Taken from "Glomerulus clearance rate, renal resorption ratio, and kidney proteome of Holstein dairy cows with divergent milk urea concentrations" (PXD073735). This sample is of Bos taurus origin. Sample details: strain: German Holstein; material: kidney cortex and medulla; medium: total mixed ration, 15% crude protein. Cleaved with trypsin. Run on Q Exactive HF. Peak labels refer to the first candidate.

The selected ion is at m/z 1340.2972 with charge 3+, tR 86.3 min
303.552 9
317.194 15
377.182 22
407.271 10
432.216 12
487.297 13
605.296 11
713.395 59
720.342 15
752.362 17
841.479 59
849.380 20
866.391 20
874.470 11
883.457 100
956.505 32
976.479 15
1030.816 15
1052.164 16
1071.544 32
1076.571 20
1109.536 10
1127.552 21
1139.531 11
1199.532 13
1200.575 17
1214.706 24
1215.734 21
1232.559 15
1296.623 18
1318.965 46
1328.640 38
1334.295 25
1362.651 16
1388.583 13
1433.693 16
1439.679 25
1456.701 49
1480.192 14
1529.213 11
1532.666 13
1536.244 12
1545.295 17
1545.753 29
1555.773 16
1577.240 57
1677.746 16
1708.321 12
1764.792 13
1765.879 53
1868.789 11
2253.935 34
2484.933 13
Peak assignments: y3 +AAR at 317.194 | y5 +AV at 487.297 | y7 +PE at 713.395 | y8 +K at 841.479 | y9 +D at 956.505 | y10 +D at 1071.544 | y11 +E at 1200.575 | y12 +Q at 1328.640 | y13 +Q at 1456.701 | y14 +V at 1555.773 | y16 +PL at 1765.879 | y16++ at 883.457 | y18++ +GE at 976.479 | y27++ at 1480.192 | y29++ +PP at 1577.240 | b3 +VYN at 377.182 | b5 +LD at 605.296 | b6 +F at 752.362 | b7 +N at 866.391 | b11 at 1296.623 | b12 +H at 1433.693 | b22++ at 1232.559 | y13-NH3 at 1439.679 | y13-NH3++ at 720.342 | y16-H2O++ at 874.470 | b7-NH3 at 849.380 | prec-CH4SO+++ at 1318.965 | prec-H2O+++ at 1334.295
Best hit: VYNLDFNPPHVHGM[Oxidation]DDVTGEPLVQQEDDKPEAVAAR (0.99)
Mods: oxidation on M14; Elemental formula: C174H264N48O60S; Calculated monoisotopic mass: 4017.8803 Da; Cleavages seen: 19 of 35; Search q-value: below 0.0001; Observed mass: 4017.870 Da